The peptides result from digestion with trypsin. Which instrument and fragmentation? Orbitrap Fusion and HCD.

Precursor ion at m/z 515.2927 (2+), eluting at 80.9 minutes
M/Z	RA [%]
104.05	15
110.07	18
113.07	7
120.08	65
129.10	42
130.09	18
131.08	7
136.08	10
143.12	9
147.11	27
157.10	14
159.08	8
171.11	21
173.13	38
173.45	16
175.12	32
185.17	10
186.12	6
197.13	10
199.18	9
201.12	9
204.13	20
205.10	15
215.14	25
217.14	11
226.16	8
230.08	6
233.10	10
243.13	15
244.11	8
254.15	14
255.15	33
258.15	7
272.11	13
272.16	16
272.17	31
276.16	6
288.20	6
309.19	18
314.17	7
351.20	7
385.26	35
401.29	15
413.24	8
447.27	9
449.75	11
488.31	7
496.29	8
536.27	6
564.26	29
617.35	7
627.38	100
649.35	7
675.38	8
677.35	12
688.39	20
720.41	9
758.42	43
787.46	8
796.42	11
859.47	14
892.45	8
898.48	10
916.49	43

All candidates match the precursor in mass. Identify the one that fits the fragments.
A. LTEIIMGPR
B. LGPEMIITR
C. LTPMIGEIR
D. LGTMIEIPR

Candidate D. Ion types: b and y; matched: 5 for A, 4 for B, 4 for C and 8 for D.

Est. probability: 0.99
What each peak is: 104.05 is imm. M | 143.12 is a2 | 171.11 is b2 | 175.12 is y1 | 254.15 is b3-H2O | 255.15 is y2-NH3 | 272.16 is b3 | 272.17 is y2 | 385.26 is y3 | 449.75 is y8-H2O^2 | 496.29 is y4-H2O | 627.38 is y5 | 859.47 is y7 | 898.48 is y8-H2O | 916.49 is y8